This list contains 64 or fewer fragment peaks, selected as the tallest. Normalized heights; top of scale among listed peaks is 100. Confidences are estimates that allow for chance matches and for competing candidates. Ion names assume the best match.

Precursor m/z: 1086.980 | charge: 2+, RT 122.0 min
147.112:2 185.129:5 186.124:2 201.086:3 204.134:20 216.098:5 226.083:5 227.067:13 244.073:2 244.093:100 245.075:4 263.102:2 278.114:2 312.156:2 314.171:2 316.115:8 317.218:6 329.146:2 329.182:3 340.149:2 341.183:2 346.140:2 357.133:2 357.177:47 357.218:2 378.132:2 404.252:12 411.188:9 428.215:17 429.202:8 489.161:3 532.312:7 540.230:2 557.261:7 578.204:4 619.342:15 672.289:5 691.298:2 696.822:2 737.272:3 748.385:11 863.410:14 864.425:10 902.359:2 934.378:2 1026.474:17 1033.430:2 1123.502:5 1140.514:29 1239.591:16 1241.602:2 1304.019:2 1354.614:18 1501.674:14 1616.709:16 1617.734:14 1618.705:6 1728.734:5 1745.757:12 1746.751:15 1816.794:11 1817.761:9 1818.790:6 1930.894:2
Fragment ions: y1 +K at 147.11, y2 +G at 204.13, y3 +I at 317.22, y4 +S at 404.25, y5 +Q at 532.31, y6 +S at 619.34, y7 +E at 748.39, y8 +D at 863.41, y9 +Y at 1026.47, y10 +N at 1140.51, y11 +V at 1239.59, y12 +D at 1354.61, y13 +F at 1501.67, y14 +D at 1616.71, y15 +E at 1745.76, y16 +A at 1816.79, b2 +DQ at 244.09, b3 +L at 357.18, b4 +A at 428.22, b5 +E at 557.26, b6 +D at 672.29, b8 +FD at 934.38, y2-H2O at 186.12, y10-NH3 at 1123.50, y15-NH3 at 1728.73, b2-H2O at 226.08, b2-NH3 at 227.07, b3-NH3 at 340.15, b4-NH3 at 411.19, b5-NH3 at 540.23, a2 at 216.10, a3 at 329.18, internal LA at 185.13, internal AE at 201.09, internal DF at 263.10, internal NY at 278.11, internal LAE at 314.17, internal AED at 316.12, internal DVN at 329.15, internal DFD at 378.13, y15 13C at 1746.75
Best match: DQLAEDFDVNYDESQSIGK
Estimated confidence: secure
Other contenders: none found
PTMs: none | Molecular formula: C92H137N23O38 | Monoisotopic mass: 2171.9495 Da | Explained intensity: 84% | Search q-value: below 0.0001 | Species: Bdellovibrio bacteriovorus | Observed mass: 2171.945 Da | Order not fixed by the main ion series: D1-Q2

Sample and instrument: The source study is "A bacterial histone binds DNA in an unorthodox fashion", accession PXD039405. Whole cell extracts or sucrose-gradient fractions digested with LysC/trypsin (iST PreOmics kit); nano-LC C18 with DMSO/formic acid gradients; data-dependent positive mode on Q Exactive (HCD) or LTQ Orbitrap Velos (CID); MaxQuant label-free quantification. Sample details: organism: Bdellovibrio bacteriovorus; material: cells; extract: whole cell extract; method: Q Exactive, HCD, 120 min gradient. Protease for the digest: trypsin. Fragmentation was done with HCD.